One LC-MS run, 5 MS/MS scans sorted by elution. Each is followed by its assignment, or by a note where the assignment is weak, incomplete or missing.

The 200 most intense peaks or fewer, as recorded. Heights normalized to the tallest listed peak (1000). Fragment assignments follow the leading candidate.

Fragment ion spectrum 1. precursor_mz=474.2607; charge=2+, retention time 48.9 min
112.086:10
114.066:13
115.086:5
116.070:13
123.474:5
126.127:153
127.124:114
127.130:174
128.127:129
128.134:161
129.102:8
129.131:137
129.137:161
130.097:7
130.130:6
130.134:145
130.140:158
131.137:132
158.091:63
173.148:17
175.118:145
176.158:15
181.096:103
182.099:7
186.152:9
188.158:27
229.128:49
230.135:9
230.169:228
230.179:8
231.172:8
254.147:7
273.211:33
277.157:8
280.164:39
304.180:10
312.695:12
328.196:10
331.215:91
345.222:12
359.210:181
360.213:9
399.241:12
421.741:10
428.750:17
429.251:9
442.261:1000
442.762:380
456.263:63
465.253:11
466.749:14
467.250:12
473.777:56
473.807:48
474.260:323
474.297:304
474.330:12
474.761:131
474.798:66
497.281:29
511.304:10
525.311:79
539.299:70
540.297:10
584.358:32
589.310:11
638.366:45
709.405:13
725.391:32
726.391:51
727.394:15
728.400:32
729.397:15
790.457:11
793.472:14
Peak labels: no ion series assigned
Interpretation: unidentified

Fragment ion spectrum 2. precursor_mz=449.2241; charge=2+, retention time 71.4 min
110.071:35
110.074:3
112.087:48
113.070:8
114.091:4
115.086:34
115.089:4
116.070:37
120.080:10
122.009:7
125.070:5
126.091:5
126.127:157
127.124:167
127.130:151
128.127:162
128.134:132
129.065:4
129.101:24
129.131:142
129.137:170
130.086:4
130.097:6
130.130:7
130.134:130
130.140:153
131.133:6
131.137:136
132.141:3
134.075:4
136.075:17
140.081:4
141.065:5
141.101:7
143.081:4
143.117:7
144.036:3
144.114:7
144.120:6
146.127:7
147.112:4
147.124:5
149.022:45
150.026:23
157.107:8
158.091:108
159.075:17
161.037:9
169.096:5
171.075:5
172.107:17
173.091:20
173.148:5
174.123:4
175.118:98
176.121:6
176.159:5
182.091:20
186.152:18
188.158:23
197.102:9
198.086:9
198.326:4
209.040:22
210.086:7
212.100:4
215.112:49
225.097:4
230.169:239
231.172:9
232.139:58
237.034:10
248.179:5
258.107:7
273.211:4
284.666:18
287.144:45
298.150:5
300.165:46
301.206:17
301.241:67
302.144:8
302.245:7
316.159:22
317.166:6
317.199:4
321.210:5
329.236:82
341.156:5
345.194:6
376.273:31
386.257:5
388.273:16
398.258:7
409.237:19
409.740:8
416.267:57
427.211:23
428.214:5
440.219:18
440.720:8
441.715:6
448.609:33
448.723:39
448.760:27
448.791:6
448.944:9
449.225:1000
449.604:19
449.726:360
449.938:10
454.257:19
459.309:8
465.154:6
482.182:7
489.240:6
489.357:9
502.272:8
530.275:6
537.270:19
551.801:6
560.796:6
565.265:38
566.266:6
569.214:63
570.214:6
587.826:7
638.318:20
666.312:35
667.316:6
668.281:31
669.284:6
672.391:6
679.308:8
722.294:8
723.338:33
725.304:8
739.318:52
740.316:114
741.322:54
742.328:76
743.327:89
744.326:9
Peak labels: no ion series assigned
Interpretation: none found

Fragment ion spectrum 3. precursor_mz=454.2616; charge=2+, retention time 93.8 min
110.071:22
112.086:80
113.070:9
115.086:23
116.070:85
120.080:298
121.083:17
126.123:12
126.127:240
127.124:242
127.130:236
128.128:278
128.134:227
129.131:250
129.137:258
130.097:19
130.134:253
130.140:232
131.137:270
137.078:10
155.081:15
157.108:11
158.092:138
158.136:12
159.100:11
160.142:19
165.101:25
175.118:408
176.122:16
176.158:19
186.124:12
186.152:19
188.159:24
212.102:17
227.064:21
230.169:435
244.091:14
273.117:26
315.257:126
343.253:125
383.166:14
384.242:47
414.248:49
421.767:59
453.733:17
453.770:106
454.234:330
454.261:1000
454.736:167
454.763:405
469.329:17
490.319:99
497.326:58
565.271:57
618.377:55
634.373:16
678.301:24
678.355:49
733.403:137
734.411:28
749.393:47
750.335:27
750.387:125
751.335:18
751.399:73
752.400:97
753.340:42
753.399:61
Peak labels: no ion series assigned
Interpretation: unidentified

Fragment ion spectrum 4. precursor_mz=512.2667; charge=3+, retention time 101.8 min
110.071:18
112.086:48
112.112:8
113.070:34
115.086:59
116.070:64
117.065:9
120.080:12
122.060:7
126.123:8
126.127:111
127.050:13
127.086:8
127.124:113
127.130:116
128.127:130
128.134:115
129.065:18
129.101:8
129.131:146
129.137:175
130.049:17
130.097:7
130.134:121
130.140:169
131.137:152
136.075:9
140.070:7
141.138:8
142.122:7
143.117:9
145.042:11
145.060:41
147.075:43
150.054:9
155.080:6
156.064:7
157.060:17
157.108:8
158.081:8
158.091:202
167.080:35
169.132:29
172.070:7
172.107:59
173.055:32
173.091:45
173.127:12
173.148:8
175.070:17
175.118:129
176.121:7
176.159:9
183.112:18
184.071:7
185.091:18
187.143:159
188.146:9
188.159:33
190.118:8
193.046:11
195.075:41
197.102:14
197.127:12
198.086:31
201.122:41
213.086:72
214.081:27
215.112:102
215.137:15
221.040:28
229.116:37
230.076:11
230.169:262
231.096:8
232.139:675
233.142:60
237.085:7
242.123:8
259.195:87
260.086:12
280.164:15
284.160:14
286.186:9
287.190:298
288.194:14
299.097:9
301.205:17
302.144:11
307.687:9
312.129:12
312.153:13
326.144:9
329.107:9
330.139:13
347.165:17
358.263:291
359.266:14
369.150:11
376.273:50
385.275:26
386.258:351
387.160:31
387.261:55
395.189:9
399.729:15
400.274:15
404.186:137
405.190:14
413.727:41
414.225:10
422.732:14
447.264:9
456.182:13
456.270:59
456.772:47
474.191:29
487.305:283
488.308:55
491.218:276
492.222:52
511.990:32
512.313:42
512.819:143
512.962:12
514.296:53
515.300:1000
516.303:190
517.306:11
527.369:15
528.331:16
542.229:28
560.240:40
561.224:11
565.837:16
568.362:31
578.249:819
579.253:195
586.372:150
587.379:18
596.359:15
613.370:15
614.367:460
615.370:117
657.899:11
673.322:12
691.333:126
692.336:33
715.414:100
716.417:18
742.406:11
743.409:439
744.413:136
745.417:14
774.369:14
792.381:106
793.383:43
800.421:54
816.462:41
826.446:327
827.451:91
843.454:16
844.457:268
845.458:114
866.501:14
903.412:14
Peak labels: no ion series assigned
Interpretation: no confident match

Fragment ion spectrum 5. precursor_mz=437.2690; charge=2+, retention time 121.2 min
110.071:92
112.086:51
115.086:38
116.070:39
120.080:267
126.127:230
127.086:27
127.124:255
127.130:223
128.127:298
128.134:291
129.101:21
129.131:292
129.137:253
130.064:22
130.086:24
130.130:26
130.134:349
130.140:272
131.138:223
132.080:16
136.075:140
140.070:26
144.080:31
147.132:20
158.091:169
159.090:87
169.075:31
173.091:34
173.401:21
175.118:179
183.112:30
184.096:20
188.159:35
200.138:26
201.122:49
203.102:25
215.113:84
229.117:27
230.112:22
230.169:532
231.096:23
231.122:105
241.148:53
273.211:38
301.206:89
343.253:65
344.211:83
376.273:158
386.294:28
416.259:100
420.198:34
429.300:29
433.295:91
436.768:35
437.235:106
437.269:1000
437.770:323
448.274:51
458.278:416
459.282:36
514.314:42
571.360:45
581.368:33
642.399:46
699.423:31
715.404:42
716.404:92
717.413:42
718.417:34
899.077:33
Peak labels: no ion series assigned
Interpretation: not identified

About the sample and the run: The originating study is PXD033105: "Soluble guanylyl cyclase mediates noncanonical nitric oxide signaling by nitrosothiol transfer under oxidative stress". Species in the dataset: Mus musculus and Rattus norvegicus. The study asks how soluble guanylyl cyclase (GC1) alpha subunit transfers nitrosothiols to other proteins (transnitrosation) under oxidative stress, including to oxidized thioredoxin 1 and RhoA. Cysteine S-nitrosation targets were identified by TMT-labelled quantitative proteomics with biotin-switch enrichment of modified peptides. The digesting enzyme was trypsin. Run on Q Exactive HF.